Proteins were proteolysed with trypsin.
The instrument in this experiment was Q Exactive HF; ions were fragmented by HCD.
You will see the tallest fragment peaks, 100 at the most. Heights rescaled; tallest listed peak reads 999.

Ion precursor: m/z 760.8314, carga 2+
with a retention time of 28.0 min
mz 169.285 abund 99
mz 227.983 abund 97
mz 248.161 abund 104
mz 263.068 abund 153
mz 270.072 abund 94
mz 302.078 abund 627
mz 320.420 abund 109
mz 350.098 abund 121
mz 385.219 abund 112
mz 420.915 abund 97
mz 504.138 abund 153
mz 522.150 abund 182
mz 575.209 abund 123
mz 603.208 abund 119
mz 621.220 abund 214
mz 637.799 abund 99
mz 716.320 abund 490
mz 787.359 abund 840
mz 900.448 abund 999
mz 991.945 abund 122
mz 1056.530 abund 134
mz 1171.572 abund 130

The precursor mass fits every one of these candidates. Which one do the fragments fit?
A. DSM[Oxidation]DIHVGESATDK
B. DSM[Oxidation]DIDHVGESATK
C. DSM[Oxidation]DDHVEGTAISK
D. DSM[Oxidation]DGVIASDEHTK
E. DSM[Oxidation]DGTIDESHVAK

D, namely DSM[Oxidation]DGVIASDEHTK. The number of matched b and y ions is 3 for A, 4 for B, 3 for C, 10 for D and 4 for E.

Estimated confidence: 0.99
What each peak is: y2 (248.161), int(M[Oxidation]D) (263.068), b3 (350.098), y3 (385.219), b5-H2O (504.138), b5 (522.150), b6-H2O (603.208), b6 (621.220), y6 (716.320), y7 (787.359), y8 (900.448), y10 (1056.530), y11 (1171.572)